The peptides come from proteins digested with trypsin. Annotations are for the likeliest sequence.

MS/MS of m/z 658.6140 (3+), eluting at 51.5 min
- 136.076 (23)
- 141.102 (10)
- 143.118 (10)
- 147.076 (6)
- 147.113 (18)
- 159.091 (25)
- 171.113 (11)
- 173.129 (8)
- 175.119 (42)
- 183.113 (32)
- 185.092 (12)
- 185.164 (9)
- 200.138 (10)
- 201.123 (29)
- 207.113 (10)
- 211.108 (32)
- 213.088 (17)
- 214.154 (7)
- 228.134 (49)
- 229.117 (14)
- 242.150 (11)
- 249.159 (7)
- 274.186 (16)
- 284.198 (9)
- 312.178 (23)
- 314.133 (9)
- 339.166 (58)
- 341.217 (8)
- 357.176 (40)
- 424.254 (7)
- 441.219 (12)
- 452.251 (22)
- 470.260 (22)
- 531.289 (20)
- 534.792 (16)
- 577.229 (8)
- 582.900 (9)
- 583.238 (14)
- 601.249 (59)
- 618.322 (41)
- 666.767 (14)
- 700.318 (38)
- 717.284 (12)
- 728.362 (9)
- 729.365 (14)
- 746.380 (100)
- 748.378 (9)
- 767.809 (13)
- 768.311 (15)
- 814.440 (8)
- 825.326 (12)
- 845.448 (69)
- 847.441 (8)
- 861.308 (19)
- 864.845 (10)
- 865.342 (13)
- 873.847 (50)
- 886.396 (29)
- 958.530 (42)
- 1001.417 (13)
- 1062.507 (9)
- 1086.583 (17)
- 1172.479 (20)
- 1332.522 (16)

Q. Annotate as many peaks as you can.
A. 159.09 is imm(W), 175.12 is y1, 200.14 is a2, 211.11 is b2-NH3, 228.13 is b2, 312.18 is y2, 314.13 is internal PDT, 441.22 is y3, 582.90 is y14^3+, 583.24 is y4-H2O, 601.25 is y4, 666.77 is y10^2+, 700.32 is y5, 717.28 is y11^2+, 767.81 is y12^2+, 768.31 is y12^2+ iso1, 825.33 is y13^2+, 864.85 is y14-H2O^2+, 865.34 is y14-NH3^2+, 873.85 is y14^2+, 886.40 is y6, 1001.42 is y7, 1172.48 is y9, 1332.52 is y10

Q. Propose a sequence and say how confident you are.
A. INPDTTC(+57.02)GNDWVC(+57.02)EHR
Match confidence: near certain